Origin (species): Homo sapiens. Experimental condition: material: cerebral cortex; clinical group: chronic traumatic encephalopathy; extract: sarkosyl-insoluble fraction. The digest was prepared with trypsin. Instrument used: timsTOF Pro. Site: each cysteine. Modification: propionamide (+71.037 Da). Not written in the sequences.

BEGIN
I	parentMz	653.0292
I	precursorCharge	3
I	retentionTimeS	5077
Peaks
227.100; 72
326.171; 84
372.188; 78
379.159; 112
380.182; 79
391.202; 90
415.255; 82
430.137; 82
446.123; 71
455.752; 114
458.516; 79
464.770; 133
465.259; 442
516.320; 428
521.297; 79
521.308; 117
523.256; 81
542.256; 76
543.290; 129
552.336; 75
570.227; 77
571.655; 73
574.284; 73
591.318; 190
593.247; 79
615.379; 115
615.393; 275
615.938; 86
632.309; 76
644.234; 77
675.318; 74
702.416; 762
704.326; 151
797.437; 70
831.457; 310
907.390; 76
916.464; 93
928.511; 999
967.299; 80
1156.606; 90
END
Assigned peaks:
y4: 516.320
y5 +V: 615.379
y6 +S: 702.416
y7 +E: 831.457
y8 +P: 928.511
y9^2 +L: 521.297
y10 +D: 1156.606
b5: 591.318
b8 +PLD: 916.464
y8-18^2: 455.752
b5-17: 574.284
int. PLD: 326.171
int. YSQ: 379.159
Peptide: LVYSQPLDLPESVEVIR 0.99
Modified residues: none
Theoretical neutral mass: 1956.0568 Da
Precursor error: +4.6 ppm
Share of listed intensity explained: 54%
Bond coverage: 8 of 16
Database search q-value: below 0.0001
Protein: DmX-like protein 2 (DMXL2, Q8TDJ6)
Protein's organism: Homo sapiens
Neutral mass: 1956.066 Da
Order taken from the database: L1-Q5, P6-L7, E14-R17